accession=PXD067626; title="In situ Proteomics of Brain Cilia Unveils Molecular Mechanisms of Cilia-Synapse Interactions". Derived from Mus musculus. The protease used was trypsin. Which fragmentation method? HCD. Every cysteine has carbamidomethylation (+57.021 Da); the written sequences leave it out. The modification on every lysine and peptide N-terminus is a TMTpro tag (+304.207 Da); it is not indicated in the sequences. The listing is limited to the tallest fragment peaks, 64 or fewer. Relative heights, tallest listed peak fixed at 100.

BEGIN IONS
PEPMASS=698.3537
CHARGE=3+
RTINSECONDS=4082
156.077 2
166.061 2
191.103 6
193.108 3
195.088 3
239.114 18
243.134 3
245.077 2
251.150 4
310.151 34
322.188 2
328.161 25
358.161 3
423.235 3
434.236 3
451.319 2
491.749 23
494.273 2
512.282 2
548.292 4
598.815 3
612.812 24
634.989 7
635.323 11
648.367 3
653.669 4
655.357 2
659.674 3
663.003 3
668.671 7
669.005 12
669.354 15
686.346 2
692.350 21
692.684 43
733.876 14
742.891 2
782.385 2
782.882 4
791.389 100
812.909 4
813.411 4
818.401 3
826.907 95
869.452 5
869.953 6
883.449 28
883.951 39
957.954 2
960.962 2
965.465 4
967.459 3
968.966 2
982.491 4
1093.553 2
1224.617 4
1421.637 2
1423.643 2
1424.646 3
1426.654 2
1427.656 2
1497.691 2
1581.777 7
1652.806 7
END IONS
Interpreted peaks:
ion	m/z
y2	191.103
y3	328.161
y5	512.282
b4(2+)	434.236
b5	982.491
b5(2+)	491.749
b6(2+)	548.292
b7	1224.617
b7(2+)	612.812
b8(2+)	669.354
b9(2+)	733.876
b10	1581.777
b10(2+)	791.389
b11	1652.806
b11(2+)	826.907
b12(2+)	883.449
y3-H2O	310.151
y4-H2O	423.235
y5-H2O	494.273
y10-H2O	1093.553
b5-NH3	965.465
b10-H2O(2+)	782.385
b10-NH3(2+)	782.882
b11-NH3(2+)	818.401
parent-H2O(3+)	692.350
parent-NH3(3+)	692.684
internal-HT	239.114
internal-LE	243.134
internal-ED	245.077
internal-IH	251.150
internal-AIH	322.188
internal-EDL	358.161
b12(2+) 13C	883.951
Best hit: RYNEDLELEDAIHTA (prob. 99%)
Molecular formula: C84[13C]7H142N22[15N]2O32; Theoretical neutral mass: 2092.0398 Da; Precursor error: -0.2 ppm; Matched intensity: 83%; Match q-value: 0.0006; Peptide ends: one end was not made by the enzyme